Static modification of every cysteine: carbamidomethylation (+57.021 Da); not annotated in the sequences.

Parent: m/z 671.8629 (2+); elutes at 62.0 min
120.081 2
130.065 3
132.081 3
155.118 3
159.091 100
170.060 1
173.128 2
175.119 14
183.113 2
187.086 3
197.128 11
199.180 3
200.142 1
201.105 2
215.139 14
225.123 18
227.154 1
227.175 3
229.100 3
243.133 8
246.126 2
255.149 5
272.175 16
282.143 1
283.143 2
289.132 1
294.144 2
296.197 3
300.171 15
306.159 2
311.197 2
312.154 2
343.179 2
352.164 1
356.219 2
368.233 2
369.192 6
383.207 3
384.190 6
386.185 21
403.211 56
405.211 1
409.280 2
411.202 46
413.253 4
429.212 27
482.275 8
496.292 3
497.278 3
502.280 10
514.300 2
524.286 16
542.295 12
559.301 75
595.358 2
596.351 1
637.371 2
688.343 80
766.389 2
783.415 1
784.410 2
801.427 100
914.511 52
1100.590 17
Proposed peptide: LQ(deam)WLLEGVPMR
Estimated confidence: possible, 60%
Could also be: Q(deam)LWLLEGVPMR, possible, 40%
These differ by one swap of neighbours.
Measured neutral mass: 1341.711 Da
Assignments (best match): immonium W at 159.091 | y1 at 175.119 | int VP at 197.128 | int LL-CO at 199.180 | int PM-CO at 201.105 | a2 at 215.139 | b2-H2O at 225.123 | int LL at 227.175 | int PM at 229.100 | b2 at 243.133 | int WL-CO at 272.175 | y2-NH3 at 289.132 | int WL at 300.171 | y2 at 306.159 | int LLE at 356.219 | y3-NH3 at 386.185 | y3 at 403.211 | b3-H2O at 411.202 | int WLL at 413.253 | b3 at 429.212 | y4 at 502.280 | a4 at 514.300 | b4-H2O at 524.286 | b4 at 542.295 | y5 at 559.301 | b5-H2O at 637.371 | y6 at 688.343 | y7-H2O at 783.415 | y7 at 801.427 | y8 at 914.511 | y9 at 1100.590

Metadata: The biological material was derived from Homo sapiens. Fragmentation technique: HCD.